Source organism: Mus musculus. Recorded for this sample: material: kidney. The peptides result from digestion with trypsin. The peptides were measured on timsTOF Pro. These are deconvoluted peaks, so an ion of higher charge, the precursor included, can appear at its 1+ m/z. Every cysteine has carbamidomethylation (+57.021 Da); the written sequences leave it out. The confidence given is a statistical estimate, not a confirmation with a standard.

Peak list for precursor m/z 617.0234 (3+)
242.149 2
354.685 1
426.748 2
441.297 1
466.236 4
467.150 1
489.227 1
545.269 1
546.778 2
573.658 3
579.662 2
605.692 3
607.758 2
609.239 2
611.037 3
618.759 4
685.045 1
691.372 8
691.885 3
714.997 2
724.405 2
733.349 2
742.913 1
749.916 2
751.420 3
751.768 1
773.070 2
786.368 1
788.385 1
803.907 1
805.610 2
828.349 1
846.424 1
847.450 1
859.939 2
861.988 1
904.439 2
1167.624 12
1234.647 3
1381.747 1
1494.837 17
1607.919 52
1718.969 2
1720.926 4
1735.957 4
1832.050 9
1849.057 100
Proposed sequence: IQILK[hydroxyisobutyryl]TSEVTQHLPR - 40%
Marked peaks:
  242.149 b2
  691.372 y11^2
  724.405 b12-17^2
  751.420 y6
  1167.624 y10
  1381.747 y11
  1494.837 y12
  1607.919 y13
  1718.969 y14-17
  1735.957 y14
  1849.057 prec